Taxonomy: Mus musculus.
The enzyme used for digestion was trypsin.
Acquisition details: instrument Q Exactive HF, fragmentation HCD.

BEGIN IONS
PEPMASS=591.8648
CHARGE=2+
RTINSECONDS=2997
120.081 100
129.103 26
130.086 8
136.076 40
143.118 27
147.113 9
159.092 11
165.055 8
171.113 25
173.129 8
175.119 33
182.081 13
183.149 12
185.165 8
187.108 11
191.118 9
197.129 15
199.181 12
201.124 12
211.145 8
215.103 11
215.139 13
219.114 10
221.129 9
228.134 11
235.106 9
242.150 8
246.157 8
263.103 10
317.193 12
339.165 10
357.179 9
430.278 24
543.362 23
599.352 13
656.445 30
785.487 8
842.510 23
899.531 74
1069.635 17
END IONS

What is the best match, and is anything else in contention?
LGLGGELLLAAR - secure

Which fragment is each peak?
a2 (143.12); b2 (171.11); y1 (175.12); int(GLG) (228.13); y2 (246.16); y3 (317.19); int(LGGE) (357.18); y4 (430.28); y5 (543.36); y6 (656.45); y7 (785.49); y8 (842.51); y9 (899.53); y11 (1069.64)

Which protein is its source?
Atypical kinase COQ8A, mitochondrial (Coq8a, Q60936), residues 30 to 41.

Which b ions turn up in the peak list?
b2.

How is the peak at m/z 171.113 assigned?
At m/z 171.113 the ion is b2, which denotes the first 2 residues (LG), charge 1+.